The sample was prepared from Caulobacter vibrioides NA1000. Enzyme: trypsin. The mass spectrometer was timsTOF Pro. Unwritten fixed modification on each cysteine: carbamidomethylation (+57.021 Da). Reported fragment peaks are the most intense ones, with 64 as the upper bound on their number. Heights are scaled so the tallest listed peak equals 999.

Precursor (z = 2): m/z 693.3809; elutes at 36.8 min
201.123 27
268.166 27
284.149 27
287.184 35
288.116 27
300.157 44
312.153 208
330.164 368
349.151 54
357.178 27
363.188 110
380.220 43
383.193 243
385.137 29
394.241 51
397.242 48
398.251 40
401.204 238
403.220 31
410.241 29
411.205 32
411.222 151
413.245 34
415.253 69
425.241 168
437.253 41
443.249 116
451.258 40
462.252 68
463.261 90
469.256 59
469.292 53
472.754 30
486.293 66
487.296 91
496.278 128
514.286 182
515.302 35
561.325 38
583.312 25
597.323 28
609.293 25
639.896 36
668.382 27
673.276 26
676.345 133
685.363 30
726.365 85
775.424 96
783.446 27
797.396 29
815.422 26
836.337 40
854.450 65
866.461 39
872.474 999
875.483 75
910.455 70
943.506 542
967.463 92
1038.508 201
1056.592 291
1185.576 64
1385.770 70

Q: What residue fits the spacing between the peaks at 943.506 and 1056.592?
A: Gap 113.086: leucine or isoleucine (L/I), residue mass 113.084.

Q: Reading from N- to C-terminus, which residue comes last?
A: That is lysine (K).

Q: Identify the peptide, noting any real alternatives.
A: LDTLAPVDVVSEK - 0.99

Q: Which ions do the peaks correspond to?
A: 363.188: y3, 462.252: y4, 561.325: y5, 676.345: y6, 775.424: y7, 872.474: y8, 943.506: y9, 1056.592: y10, 330.164: b3, 443.249: b4, 514.286: b5, 854.450: y8-H2O, 463.261: y9-H2O²⁺, 312.153: b3-H2O, 425.241: b4-H2O, 496.278: b5-H2O, 201.123: a2, 415.253: a4, 486.293: a5, 268.166: internal-APV, 383.193: internal-APVD, 401.204: internal-DTLA, 411.222: internal-PVDV, 597.323: internal-PVDVVS
Likely co-fragmented peptide: NSFAGSFLTDAEK, 2+, precursor 693.83. Ions: 349.151: b3, 910.455: y8, 1038.508: y10, 1185.576: y11